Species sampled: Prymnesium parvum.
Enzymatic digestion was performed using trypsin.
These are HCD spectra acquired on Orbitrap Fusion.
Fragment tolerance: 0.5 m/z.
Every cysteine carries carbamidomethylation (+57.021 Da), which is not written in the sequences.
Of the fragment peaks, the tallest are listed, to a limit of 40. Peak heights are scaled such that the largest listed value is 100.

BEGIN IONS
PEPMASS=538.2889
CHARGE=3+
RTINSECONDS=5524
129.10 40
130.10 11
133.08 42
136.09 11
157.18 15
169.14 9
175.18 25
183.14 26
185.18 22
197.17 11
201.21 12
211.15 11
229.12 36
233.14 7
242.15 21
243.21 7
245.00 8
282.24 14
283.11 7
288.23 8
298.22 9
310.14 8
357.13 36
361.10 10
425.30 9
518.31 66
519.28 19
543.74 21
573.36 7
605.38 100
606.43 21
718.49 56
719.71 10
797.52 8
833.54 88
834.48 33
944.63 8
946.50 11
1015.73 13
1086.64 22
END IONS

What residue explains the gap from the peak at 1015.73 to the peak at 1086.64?
With a residue mass of 71.04, alanine (A) matches the gap of 70.91.

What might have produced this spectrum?
GVCPIAAFSHTLIAR - 0.99

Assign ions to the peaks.
* 129.10 = a2
* 157.18 = b2
* 175.18 = y1
* 229.12 = y2-NH3
* 543.74 = y10^2
* 573.36 = y5
* 797.52 = y7
* 944.63 = y8
* 1015.73 = y9
* 1086.64 = y10

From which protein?
3-hydroxyacyl-[acyl-carrier-protein] dehydratase (AB1Y20_019445, A0AB34JR78), residues 2174 to 2188 (not unique: other genes encoding it, 1).

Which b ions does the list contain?
b2.

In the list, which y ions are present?
y1, y5, y7, y8, y9 and y10.

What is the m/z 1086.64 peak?
m/z 1086.64, ion y10, the last 10 residues (AAFSHTLIAR), charge 1+.